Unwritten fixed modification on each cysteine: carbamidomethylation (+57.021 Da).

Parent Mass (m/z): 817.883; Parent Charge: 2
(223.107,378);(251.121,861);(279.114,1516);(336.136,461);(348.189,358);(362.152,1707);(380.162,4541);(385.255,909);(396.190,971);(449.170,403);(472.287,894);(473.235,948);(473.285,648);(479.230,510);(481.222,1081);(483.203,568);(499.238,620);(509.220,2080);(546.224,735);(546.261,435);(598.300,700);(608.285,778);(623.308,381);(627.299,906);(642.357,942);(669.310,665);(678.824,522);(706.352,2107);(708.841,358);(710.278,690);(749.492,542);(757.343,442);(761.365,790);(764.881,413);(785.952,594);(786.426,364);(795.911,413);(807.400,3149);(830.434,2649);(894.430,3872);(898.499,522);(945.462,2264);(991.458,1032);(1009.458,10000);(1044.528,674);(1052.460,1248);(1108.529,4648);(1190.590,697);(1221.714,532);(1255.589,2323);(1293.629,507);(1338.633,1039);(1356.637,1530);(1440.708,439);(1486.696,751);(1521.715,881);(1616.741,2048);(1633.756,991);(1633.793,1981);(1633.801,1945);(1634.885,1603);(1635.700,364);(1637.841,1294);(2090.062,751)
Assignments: 385.255 (y3); 472.287 (y4); 706.352 (y6); 807.400 (y7); 894.430 (y8); 1009.458 (y9); 1108.529 (y10); 1255.589 (y11); 1356.637 (y12); 678.824 (y12^2); 279.114 (b2); 380.162 (b3); 642.357 (y6-CH4SO); 830.434 (y8-CH4SO); 945.462 (y9-CH4SO); 991.458 (y9-H2O); 1044.528 (y10-CH4SO); 1338.633 (y12-H2O); 1486.696 (y13-NH3); 362.152 (b3-H2O); 509.220 (b4-H2O); 608.285 (b5-H2O); 251.121 (a2); 348.189 (int(TFV)); 396.190 (int(FTF))
Likeliest peptide: MFTFVDSTSM(ox)SPLR
Estimated probability: 99%
Modified residues: oxidation on M10
Chemical formula: C71H111N17O23S2
Monoisotopic mass: 1633.7480 Da
Bond coverage: 9 of 13
Residues the ladder does not order: M1-F2, S9-M10, P12-R14

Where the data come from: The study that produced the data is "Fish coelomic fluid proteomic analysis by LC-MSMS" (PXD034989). Proteins were subjected to digestion with trypsin. Acquisition was done on timsTOF Pro.